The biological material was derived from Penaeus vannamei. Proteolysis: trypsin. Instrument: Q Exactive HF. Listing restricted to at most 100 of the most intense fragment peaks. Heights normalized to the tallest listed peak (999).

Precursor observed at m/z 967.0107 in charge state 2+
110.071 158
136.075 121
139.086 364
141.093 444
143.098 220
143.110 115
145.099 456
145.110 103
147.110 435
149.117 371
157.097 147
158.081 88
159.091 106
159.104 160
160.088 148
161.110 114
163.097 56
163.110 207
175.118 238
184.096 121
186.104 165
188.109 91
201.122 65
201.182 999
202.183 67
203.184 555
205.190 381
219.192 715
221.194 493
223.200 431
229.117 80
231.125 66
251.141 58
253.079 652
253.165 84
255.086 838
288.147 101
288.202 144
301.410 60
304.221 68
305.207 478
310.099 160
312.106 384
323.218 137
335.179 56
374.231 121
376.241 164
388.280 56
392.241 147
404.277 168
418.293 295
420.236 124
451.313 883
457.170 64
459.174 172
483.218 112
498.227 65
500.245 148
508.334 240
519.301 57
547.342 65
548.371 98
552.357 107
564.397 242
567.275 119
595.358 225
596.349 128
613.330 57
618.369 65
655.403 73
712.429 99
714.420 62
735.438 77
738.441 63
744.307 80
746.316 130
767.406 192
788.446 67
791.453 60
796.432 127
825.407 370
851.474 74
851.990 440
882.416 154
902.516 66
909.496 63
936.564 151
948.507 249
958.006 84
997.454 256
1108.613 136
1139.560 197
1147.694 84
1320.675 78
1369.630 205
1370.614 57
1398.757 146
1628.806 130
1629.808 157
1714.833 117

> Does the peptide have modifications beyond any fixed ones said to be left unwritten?
Yes, namely an iTRAQ 8-plex tag on K15.

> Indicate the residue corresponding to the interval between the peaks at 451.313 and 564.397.
They sit 113.084 apart, and that matches leucine or isoleucine (L/I) (residue mass 113.084).

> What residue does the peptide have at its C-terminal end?
Lysine, i.e. K.

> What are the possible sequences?
DDIRLPDGDLGSDIK[+304.2054] (confident, 99%)

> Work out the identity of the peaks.
451.313 = y1; 564.397 = y2; 936.564 = y6; 1108.613 = y8; 1320.675 = y10; 851.990 = y13++; 909.496 = y14++; 500.245 = b4; 613.330 = b5; 825.407 = b7; 882.416 = b8; 997.454 = b9; 1369.630 = b13; 483.218 = b4-NH3; 958.006 = precursor-H2O++

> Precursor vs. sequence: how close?
The error is -2.0 ppm relative to the theoretical m/z of 967.0126.

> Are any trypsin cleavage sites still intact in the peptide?
1, C-terminal to R4.

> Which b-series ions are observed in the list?
b4, b5, b7, b8, b9 and b13.